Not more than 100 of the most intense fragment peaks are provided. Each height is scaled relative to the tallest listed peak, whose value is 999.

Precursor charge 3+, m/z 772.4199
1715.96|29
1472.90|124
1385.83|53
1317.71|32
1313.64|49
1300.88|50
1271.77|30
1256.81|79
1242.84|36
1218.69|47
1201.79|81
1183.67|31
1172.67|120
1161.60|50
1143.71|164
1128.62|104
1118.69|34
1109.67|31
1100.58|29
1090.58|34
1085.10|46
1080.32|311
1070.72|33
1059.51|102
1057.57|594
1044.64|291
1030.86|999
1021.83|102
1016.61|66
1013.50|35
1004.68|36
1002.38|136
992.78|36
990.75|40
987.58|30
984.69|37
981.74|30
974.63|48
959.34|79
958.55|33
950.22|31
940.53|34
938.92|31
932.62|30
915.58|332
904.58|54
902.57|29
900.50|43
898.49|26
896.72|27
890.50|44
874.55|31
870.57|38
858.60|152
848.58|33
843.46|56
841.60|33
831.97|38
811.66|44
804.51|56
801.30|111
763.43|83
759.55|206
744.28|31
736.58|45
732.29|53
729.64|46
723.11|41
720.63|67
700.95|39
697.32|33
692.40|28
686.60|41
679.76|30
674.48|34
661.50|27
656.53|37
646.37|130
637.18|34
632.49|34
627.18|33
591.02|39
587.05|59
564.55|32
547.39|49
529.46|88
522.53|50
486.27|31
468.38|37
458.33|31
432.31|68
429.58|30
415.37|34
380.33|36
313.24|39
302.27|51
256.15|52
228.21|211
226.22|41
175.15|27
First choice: [+57.0215]-VVGSSIDKSELVEGVIVDKER (confidence 80%)
Observed mass: 2314.238 Da
Ion assignments:
mz,ion
175.15,y1
432.31,y3
547.39,y4
646.37,y5
759.55,y6
380.33,y6²⁺
858.60,y7
915.58,y8
458.33,y8²⁺
1044.64,y9
1143.71,y10
1256.81,y11
1385.83,y12
1472.90,y13
801.30,y14²⁺
1715.96,y15
958.55,y17²⁺
1002.38,y18²⁺
1030.86,y19²⁺
1080.32,y20²⁺
256.15,b2
313.24,b3
843.46,b8
1059.51,b10
1172.67,b11
587.05,b11²⁺
1271.77,b12
700.95,b13²⁺
729.64,b14²⁺
841.60,y7-NH3
1021.83,y19-H2O²⁺
228.21,a2
902.57,a9

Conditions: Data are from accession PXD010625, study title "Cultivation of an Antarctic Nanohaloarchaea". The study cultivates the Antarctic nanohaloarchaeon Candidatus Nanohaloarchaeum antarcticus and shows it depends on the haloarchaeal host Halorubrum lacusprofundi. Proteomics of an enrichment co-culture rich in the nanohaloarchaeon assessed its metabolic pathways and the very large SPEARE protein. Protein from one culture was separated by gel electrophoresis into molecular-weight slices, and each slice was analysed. Recorded for this sample: run type: fraction series; organism: Candidatus Nanohaloarchaeum antarcticus with Halorubrum lacusprofundi (enrichment co-culture); material: cells (whole cell protein extract); extract: SDS-PAGE gel slice, in-gel trypsin digest; fraction: gel slice 95-175 kDa. Proteins were proteolysed with trypsin. The instrument was Orbitrap Fusion Lumos. Fragment m/z values are accurate only to about 0.5.